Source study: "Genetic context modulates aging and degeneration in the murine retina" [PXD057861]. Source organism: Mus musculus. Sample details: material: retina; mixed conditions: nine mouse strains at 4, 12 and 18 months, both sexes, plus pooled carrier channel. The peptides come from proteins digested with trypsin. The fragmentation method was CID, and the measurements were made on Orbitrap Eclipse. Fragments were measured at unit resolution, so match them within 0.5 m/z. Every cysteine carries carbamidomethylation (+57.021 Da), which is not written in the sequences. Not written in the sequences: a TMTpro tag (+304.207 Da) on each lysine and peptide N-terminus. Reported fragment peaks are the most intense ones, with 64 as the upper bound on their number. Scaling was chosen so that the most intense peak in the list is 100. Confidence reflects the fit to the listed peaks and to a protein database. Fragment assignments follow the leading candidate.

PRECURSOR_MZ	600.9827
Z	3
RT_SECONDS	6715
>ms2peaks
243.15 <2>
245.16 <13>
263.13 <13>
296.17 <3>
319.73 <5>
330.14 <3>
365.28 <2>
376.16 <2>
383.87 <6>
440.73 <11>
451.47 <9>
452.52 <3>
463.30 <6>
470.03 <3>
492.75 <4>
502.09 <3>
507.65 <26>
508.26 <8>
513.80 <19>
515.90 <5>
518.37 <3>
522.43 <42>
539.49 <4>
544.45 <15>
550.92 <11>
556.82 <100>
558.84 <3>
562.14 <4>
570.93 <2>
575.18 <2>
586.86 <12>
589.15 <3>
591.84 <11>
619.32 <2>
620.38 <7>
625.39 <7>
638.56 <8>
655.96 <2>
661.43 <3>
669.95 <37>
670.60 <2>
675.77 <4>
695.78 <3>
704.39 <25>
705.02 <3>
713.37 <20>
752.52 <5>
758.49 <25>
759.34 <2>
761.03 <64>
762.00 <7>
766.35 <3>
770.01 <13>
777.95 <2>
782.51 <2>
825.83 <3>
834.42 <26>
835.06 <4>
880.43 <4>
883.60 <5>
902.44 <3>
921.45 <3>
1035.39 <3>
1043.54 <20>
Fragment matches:
245.16,y2-H2O
263.13,y2
376.16,y3
463.30,y4
522.43,b6²⁺
539.49,b2
544.45,y5-H2O
570.93,b7²⁺
638.56,b3
661.43,y6
669.95,b9²⁺
704.39,b10-H2O²⁺
713.37,b10²⁺
758.49,y7
759.34,y7 13C
761.03,b11-H2O²⁺
766.35,b4
770.01,b11²⁺
834.42,b12²⁺
880.43,b5
921.45,y8
1043.54,b6
Putative peptide: SFVQNYPVVSIED
Assignment confidence: 0.90
Other contenders: none close
Modified residues: only the fixed ones
Molecular formula: C76[13C]7H126N16[15N]2O26
Calculated mass: 1799.9266 Da
Error: -0.2 ppm
Intensity explained: 52%
Bonds covered: 10 of 12
From protein: Alpha-enolase (Eno1, P17182)
Species: Mus musculus